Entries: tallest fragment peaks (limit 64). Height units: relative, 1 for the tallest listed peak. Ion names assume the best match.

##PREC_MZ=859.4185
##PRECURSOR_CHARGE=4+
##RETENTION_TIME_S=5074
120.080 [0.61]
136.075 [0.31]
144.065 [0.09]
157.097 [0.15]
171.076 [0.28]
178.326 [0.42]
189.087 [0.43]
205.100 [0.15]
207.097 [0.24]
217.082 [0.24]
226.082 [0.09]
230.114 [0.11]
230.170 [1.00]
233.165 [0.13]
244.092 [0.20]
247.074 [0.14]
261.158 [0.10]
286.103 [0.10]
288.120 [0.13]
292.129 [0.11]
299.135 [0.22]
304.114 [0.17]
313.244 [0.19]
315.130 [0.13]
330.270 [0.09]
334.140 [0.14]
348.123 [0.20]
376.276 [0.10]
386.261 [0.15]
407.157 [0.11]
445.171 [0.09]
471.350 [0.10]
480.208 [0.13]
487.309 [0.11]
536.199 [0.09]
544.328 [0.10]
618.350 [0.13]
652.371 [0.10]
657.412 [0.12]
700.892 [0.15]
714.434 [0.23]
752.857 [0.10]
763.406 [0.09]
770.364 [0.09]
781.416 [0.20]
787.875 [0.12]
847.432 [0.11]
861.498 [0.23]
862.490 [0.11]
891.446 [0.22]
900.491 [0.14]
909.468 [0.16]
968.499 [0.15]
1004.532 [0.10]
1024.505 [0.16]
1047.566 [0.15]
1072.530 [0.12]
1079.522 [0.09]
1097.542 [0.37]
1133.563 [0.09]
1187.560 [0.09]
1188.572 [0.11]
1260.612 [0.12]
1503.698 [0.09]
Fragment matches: 207.097 y2; 189.087 b2; 480.208 b4; 968.499 b6; 1097.542 b7; 1260.612 b8; 1503.698 b10; 787.875 b11(2+); 304.114 y3-H2O; 536.199 y5-H2O; 171.076 b2-H2O; 299.135 b3-H2O; 288.120 internal GET; 315.130 internal QDA; 334.140 internal DAF; 348.123 internal TMD; 407.157 internal YQD; 544.328 internal K(tmt)GE; 618.350 internal MK(tmt)E; 652.371 internal YMK(tmt); 657.412 internal ELK(tmt)G; 714.434 internal NELK(tmt); 120.080 immonium F; 136.075 immonium Y; 230.170 intact tag
Sequences that fit:
  STQYMK(tmt)EYQDAFLFNELK(tmt)GETMDTS [good, 90%]
Modifications: a TMT 6/10/11-plex tag on K6 and a TMT 6/10/11-plex tag on K18
Formula: C146[13C]8H234N32[15N]2O50S2
Theoretical neutral mass: 3433.6464 Da
Error: -0.4 ppm
Share of listed intensity explained: 52%
From protein: RuvB-like 2 (RUVBL2, Q9Y230)
Protein positions: 439-463
Taxon: Homo sapiens
Precursor neutral mass: 3433.645 Da
Order not shown by the fragments: S1-T2, Q3-Y4, M5-K6, Q9-D10, F12-D23, T24-S25

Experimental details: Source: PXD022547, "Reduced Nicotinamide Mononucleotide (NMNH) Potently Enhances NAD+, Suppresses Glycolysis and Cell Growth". Sample source (organism): Homo sapiens. Sample conditions: material: cultured cells. The sample was digested using trypsin. Fragmentation by HCD; spectra measured on Orbitrap Fusion Lumos.